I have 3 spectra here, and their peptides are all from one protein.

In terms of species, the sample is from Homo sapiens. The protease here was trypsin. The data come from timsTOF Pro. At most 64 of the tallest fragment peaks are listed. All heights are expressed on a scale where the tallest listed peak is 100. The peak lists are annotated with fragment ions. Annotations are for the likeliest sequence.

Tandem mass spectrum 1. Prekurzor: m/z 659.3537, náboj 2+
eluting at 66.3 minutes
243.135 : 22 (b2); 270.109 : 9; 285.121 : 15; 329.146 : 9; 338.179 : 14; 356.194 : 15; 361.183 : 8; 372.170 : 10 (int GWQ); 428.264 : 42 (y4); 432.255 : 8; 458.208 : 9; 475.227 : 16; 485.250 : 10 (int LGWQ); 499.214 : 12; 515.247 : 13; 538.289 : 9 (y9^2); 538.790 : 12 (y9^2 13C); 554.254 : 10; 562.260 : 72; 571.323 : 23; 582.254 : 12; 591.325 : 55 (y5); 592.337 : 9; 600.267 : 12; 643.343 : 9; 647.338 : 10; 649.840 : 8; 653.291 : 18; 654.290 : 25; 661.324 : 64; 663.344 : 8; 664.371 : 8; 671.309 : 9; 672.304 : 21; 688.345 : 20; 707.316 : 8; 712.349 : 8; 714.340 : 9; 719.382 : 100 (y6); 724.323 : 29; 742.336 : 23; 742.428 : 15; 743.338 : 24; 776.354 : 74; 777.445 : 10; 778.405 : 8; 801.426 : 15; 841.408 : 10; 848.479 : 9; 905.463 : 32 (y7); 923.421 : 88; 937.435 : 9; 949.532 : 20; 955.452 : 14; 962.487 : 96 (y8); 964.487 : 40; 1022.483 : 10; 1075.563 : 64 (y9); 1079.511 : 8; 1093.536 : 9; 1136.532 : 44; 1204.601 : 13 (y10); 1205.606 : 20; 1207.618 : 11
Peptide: IELGWQYGPVR
How sure: near certain

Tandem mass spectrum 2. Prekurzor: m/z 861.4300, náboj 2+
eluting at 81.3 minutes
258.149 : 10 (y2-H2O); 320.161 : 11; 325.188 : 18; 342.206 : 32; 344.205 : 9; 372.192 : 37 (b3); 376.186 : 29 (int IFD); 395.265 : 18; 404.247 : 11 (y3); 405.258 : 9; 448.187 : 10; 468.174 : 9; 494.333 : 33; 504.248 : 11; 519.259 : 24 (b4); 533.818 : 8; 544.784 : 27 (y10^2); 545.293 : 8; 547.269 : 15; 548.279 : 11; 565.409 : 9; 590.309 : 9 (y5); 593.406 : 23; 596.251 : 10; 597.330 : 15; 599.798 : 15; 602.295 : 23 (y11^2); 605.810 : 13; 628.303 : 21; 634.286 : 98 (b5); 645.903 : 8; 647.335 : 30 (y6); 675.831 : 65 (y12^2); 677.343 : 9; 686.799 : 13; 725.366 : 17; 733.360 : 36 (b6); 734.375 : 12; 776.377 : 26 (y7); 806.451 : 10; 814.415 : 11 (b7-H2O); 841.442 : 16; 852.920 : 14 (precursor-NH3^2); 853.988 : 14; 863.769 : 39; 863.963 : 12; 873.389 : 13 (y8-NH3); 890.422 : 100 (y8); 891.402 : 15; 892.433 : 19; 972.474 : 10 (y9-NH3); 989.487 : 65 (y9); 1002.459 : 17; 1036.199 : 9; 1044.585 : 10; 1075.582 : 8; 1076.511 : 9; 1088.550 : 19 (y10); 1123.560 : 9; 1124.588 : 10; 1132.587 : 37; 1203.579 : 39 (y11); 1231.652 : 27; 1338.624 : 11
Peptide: (-17.03)-QFIFDVVNEGGEKEK
How sure: near certain

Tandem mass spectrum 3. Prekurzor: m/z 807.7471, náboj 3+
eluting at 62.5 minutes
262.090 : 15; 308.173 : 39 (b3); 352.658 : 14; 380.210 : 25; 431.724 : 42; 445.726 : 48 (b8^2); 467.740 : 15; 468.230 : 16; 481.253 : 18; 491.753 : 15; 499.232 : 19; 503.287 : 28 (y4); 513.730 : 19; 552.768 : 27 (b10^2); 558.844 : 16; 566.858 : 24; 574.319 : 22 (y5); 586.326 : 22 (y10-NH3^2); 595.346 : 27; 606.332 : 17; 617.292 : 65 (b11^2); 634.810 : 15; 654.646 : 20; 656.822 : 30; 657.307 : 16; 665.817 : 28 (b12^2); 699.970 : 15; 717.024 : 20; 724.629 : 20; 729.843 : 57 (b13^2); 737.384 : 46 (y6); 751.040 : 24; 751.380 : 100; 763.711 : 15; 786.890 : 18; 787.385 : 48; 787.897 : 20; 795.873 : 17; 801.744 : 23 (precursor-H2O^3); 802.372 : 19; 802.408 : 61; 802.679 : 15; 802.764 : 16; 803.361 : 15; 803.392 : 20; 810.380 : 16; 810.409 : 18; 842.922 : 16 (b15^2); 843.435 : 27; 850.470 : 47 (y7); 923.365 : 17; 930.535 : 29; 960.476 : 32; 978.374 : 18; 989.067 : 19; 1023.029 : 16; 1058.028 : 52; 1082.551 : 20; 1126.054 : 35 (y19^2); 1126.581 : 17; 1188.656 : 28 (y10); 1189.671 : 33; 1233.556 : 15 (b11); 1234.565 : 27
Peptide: VAHALC(+71.04)SHVDEPQLLYAIENK
How sure: near certain

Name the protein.
Ryanodine receptor 2 (RYR2, Q92736).